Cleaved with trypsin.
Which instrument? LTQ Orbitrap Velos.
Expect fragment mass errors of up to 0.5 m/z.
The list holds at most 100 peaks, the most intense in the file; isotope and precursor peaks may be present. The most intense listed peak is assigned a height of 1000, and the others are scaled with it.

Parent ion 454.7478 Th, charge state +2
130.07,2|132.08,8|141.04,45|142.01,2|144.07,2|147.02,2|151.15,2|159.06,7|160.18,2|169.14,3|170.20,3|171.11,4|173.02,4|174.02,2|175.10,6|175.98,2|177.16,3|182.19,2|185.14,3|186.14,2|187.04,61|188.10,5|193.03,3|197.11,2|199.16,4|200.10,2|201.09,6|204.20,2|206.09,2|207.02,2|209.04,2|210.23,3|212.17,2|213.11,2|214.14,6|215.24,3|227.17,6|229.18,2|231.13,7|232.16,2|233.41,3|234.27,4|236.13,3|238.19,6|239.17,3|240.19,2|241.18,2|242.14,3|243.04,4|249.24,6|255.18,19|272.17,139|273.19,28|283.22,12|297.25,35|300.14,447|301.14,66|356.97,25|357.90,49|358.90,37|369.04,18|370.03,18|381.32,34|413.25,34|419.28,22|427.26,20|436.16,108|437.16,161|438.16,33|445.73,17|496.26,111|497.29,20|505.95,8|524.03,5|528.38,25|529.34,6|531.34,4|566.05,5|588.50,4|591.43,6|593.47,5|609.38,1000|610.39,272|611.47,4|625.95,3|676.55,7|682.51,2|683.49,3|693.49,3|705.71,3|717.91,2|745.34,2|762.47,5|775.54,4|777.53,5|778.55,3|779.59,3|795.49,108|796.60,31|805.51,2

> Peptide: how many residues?
7 residues in total.

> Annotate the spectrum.
272.17: a2
300.14: b2
381.32: y3
413.25: b3
496.26: y4
497.29: y4 iso1
528.38: b4
529.34: b4 iso1
609.38: y5
610.39: y5 iso1
795.49: y6
796.60: y6 iso1

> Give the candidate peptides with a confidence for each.
LWLDFSK - 95%

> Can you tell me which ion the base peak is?
m/z 609.38 = y5; the last 5 residues (LDFSK), charge 1+.

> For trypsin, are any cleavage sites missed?
None.